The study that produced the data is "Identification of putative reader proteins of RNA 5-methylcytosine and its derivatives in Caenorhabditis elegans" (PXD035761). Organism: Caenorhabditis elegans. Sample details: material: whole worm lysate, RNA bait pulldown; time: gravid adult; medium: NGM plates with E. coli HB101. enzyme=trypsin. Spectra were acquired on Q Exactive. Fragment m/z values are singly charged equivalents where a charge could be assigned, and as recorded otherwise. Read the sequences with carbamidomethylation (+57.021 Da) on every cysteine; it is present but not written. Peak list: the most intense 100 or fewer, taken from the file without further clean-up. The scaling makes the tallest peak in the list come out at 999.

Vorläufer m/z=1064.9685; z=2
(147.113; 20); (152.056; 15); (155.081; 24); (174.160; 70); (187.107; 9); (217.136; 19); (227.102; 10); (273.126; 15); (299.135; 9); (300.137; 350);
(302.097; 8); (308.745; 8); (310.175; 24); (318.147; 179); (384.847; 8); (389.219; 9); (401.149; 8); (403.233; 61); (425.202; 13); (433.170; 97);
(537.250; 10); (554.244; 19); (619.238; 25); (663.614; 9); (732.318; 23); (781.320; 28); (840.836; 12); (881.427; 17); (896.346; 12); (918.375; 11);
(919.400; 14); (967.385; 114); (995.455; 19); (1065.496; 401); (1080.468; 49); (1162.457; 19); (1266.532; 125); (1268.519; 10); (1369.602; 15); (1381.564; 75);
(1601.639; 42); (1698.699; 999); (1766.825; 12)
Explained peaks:
* 1698.70 = y(15)
* 300.14 = b(3)-18
* 318.15 = b(3)
* 1266.53 = y(11)
* 967.39 = y(8)
* 433.17 = int(PGYD)
* 1381.56 = y(12)
* 1080.47 = y(9)
* 1601.64 = y(14)
* 781.32 = y(6)
* 619.24 = int(PGYDGE)
* 155.08 = int(PG)
* 147.11 = y(1)
* 896.35 = y(7)
* 537.25 = y(4)
* 187.11 = b(2)
* 302.10 = int(DGE)
Rank 1: VSMIPGYDGEIADEDMCVK
Estimated probability: 99%
Modified residues: only the fixed ones
Precursor mass error: +2.9 ppm
Matched intensity: 72%
Bonds covered: 12 of 18
Neutral mass: 2127.922 Da
Order not shown by the fragments: V1-S2, G6-Y7, G9-E10, E14-D15, M16-V18